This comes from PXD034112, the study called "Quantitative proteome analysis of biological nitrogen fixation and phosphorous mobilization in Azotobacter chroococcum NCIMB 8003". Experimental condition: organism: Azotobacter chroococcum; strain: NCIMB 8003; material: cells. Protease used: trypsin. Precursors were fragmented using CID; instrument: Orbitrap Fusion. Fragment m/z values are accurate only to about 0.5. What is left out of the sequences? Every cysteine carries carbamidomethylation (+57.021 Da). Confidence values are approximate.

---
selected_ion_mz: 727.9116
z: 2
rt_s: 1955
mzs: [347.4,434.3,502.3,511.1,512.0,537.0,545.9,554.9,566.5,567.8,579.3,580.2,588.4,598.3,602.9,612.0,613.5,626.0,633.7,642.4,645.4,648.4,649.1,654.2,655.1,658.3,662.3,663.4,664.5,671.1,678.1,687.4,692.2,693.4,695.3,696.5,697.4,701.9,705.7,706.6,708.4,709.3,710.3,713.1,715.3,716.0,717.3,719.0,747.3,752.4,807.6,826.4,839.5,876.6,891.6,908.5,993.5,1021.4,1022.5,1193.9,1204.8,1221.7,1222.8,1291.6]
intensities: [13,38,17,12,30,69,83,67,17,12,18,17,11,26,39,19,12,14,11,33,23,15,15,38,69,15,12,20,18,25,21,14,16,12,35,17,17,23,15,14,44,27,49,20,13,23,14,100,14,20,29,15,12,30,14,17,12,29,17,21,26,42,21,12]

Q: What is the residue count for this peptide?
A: 13 residues in total.

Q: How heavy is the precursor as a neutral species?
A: 1453.809 Da = 2 × (m/z − 1.00728).

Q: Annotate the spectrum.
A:
347.4,y3 +LSK
434.3,y4 +S
648.4,y6 +TL
876.6,y8 +EV
1204.8,y11 +GRD
602.9,y11^2+
579.3,b5
708.4,b6 +E
807.6,b7 +V
908.5,b8 +T
554.9,b10^2+ +LS
1221.7,b11 +L
655.1,b12^2+ +S
891.6,b8-NH3
719.0,precursor-H2O^2+
709.3,b6 13C
1222.8,b11 13C

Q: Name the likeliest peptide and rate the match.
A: LHGRDEVTLSLSK, very high, 99%

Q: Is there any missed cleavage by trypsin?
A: Yes, 1; the enzyme did not cut after R4.

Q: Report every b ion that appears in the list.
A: b5, b6, b7, b8, b10, b11 and b12.

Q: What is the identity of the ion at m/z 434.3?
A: The ion observed at m/z 434.3 is y4. It represents the last 4 residues (SLSK), charge 1+.